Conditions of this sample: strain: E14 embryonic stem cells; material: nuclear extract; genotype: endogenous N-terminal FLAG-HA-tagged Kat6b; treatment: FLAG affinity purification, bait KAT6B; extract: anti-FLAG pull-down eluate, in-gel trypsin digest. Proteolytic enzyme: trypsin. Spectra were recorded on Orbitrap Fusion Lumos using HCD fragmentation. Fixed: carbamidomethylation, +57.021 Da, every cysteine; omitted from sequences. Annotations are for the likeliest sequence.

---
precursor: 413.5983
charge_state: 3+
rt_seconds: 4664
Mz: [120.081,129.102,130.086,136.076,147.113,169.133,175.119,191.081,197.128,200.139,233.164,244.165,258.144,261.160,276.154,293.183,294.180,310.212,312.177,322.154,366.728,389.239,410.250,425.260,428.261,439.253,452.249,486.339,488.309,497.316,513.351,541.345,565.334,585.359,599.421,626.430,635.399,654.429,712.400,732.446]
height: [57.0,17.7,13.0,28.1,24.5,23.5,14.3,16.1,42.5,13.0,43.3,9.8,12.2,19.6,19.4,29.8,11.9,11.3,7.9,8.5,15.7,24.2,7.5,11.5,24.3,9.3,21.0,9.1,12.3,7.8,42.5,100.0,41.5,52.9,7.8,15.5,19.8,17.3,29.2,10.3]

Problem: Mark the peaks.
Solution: 129.102 y1-H2O; 130.086 y1-NH3; 147.113 y1; 258.144 y2-H2O; 276.154 y2; 293.183 y5^2+; 310.212 internal LPV; 389.239 y3; 410.250 b4-H2O; 428.261 b4; 439.253 internal PVIE; 488.309 y4; 513.351 a5; 541.345 b5; 585.359 y5; 626.430 a6; 654.429 b6

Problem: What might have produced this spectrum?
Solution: RLGTLLPVIEK
P(correct): 99%

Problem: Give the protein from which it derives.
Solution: Small subunit processome component 20 homolog (Utp20, Q5XG71), residues 2402 to 2412.

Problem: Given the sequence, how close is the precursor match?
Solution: The theoretical m/z is 413.5992, which gives an error of -2.2 ppm.

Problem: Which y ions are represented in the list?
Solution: y1, y2, y3, y4 and y5.